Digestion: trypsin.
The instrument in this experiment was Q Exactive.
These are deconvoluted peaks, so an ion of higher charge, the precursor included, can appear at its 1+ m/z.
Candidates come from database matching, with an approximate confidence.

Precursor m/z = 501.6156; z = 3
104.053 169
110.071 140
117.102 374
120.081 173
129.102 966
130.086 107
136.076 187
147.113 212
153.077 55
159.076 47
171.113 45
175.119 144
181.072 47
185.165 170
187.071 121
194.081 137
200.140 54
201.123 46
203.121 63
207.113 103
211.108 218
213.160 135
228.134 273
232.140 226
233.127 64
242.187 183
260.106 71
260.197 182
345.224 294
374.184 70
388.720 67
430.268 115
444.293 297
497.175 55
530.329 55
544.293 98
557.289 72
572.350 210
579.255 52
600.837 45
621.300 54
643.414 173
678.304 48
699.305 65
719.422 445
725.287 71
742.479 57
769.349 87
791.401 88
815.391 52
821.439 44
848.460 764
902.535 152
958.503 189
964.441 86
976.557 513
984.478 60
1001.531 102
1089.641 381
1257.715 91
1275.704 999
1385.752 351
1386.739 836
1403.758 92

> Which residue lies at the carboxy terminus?
Residue: arginine (R).

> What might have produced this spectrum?
- VQGELKEFQVIGR (prob. 0.99)

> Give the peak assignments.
{"imm F": 120.081, "int GE-28": 159.076, "int IG": 171.113, "y1": 175.119, "int VI-28": 185.165, "int GE": 187.071, "a2": 200.140, "b2-17": 211.108, "int VI": 213.160, "b2": 228.134, "y2": 232.140, "int LK": 242.187, "y3": 345.224, "y4": 444.293, "y5": 572.350, "y10-18^2": 600.837, "y6": 719.422, "y7": 848.460, "y8": 976.557, "y9": 1089.641, "y11": 1275.704, "y12-18": 1385.752, "y12-17": 1386.739, "y12": 1403.758}

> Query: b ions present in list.
b2.

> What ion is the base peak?
The annotation at m/z 1275.704 is y11, which stands for the last 11 residues (GELKEFQVIGR), charge 1+.